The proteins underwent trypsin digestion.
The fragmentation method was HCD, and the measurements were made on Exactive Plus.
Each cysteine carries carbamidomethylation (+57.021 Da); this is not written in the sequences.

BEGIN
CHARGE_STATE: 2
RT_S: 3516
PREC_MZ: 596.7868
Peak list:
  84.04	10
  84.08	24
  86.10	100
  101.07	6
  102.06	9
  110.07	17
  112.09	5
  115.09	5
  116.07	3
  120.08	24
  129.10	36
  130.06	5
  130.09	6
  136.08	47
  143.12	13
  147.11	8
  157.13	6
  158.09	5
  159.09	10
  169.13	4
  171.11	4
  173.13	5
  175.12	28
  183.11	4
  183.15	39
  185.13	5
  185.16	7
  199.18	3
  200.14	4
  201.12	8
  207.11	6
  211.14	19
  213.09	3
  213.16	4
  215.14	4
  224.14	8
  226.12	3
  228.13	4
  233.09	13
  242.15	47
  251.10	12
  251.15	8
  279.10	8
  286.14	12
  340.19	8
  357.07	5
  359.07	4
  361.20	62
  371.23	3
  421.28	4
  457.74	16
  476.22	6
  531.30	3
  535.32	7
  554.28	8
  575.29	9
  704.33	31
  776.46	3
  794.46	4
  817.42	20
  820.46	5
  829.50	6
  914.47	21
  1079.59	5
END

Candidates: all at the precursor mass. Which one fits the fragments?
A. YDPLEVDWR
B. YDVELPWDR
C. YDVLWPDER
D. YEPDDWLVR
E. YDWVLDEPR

The answer is YDPLEVDWR, option A.

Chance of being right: 99%
Peak identities:
- 86.10: imm(L/I)
- 361.20: y(2)
- 136.08: imm(Y)
- 183.15: int. PL-CO
- 704.33: y(5)
- 175.12: y(1)
- 914.47: y(7)
- 817.42: y(6)
- 211.14: int. PL
- 457.74: y(7)^2
- 251.10: a(2)
- 84.04: imm(E-H2O)
- 159.09: imm(W)
- 102.06: imm(E)
- 575.29: y(4)
- 340.19: int. PLE
- 279.10: b(2)
- 554.28: int. PLEVD
- 476.22: y(3)
- 112.09: imm(R-NH3)
- 158.09: y(1)-NH3
- 213.09: int. DP